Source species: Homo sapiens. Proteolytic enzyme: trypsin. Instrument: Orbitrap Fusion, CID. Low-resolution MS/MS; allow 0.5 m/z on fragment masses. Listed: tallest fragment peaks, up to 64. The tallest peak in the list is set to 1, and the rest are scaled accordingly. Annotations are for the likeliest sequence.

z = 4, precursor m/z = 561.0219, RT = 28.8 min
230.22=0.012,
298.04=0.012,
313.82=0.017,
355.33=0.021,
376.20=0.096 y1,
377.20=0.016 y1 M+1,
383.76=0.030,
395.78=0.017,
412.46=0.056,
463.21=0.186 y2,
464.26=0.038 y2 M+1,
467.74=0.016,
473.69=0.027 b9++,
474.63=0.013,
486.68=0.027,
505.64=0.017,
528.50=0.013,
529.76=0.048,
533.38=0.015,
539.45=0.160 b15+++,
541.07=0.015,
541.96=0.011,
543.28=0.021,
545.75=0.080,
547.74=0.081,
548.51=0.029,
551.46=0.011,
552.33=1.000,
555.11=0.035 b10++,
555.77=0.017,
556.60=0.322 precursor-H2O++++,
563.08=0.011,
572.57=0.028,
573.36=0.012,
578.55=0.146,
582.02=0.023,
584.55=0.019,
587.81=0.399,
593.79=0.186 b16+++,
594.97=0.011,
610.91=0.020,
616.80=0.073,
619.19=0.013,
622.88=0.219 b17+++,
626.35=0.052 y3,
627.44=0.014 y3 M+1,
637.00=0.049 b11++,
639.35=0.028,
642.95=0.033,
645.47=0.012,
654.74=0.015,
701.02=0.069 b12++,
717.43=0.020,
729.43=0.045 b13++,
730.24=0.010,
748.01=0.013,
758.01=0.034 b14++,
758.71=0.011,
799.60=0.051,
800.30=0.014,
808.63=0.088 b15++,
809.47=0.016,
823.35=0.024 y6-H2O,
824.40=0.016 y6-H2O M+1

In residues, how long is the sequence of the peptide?
A total of 18 residues.

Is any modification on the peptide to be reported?
Modified: yes (carbamidomethylation on C1 and a TMT 6/10/11-plex tag on K18).

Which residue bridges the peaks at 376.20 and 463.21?
The peaks are 87.01 apart, matching serine (S) with residue mass 87.03.

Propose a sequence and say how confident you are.
1. C[+57.0215]HAGHLNGVYYQGGTYSK[+229.1629]	almost certain, 99%

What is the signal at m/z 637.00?
The signal at m/z 637.00 corresponds to b11++, namely the first 11 residues (CHAGHLNGVYY), charge 2+.

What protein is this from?
Fibrinogen gamma chain (FGG, P02679), residues 365 to 382.

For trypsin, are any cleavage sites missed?
Missed cleavages: none.

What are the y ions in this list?
y1, y2 and y3.